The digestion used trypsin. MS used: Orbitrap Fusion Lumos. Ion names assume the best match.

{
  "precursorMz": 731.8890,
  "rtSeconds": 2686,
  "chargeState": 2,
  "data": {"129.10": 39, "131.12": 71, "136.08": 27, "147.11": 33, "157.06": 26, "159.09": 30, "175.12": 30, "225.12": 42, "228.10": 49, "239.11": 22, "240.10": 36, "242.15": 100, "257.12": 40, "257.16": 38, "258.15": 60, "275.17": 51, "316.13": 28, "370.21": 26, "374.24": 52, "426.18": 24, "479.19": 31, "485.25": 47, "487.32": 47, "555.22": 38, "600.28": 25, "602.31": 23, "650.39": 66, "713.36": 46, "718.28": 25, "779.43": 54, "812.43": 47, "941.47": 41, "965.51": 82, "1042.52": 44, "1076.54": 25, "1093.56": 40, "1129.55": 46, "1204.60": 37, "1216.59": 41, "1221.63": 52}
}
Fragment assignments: y1 at 147.11, y2 at 275.17, y3 at 374.24, y4 at 487.32, y5 at 650.39, y6 at 779.43, y7 at 965.51, y8 at 1093.56, y9 at 1221.63, b2 at 242.15, b3 at 370.21, y1-H2O at 129.10, y2-H2O at 257.16, y2-NH3 at 258.15, y8-NH3 at 1076.54, y9-NH3 at 1204.60, y9-H2O(2+) at 602.31, b2-NH3 at 225.12, internal QQ at 257.12, internal WE at 316.13, internal WEY at 479.19, immonium Y at 136.08, immonium W at 159.09
Ranking:
1. LQQQWEYLVQK	99%
Mods: none | Calculated mass: 1461.7616 Da | Mass error: +1.3 ppm | Matched intensity: 61% | Bonds covered: 9 of 10 | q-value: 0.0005 | Observed mass: 1461.763 Da | Order not fixed by the main ion series: L1-Q2